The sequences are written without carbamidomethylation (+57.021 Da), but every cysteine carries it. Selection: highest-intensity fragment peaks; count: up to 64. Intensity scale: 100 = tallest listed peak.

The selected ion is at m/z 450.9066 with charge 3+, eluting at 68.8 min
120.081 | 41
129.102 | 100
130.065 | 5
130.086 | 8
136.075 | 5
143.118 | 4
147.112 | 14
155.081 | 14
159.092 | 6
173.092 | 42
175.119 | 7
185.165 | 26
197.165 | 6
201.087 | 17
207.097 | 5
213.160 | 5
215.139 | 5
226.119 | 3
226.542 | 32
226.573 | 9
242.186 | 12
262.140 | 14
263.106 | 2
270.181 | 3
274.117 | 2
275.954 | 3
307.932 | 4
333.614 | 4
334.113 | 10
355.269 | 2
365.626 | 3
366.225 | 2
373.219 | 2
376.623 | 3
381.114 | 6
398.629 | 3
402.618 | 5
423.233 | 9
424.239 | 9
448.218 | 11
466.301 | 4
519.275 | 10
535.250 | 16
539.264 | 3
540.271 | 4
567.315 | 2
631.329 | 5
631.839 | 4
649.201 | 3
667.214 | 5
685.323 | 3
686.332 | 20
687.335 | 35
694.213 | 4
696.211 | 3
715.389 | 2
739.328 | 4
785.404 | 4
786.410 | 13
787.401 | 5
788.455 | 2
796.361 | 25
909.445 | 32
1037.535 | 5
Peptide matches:
- AELKLGGFSWDK: 0.99
Chemical formula: C63H95N15O18
Theoretical neutral mass: 1349.6980 Da
Precursor mass error: +0.0 ppm
Cleavages seen: 8 of 11
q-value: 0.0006
Source protein: Peptide ABC transporter substrate-binding protein (CBS1_06675, A0ABX5QSF3)
Taxon: Fervidobacterium changbaicum
Measured neutral mass: 1349.698 Da
Stretches of unproven order: A1-E2, G6-F8
Fragment annotation:
120.081 → imm F
129.102 → y1-H2O
130.086 → y1-NH3
147.112 → y1
159.092 → imm W
173.092 → a2
201.087 → b2
262.140 → y2
355.269 → int LKL
448.218 → y3
519.275 → y9(2+)
535.250 → y4
631.329 → y11-H2O(2+)
796.361 → y7
909.445 → y8
1037.535 → y9

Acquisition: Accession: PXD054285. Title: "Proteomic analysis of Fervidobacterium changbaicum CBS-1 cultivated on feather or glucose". Derived from Fervidobacterium changbaicum. Conditions of this sample: strain: CBS-1; genome: CP026721. Digestion was done with trypsin. For these measurements the instrument was Orbitrap Exploris 480.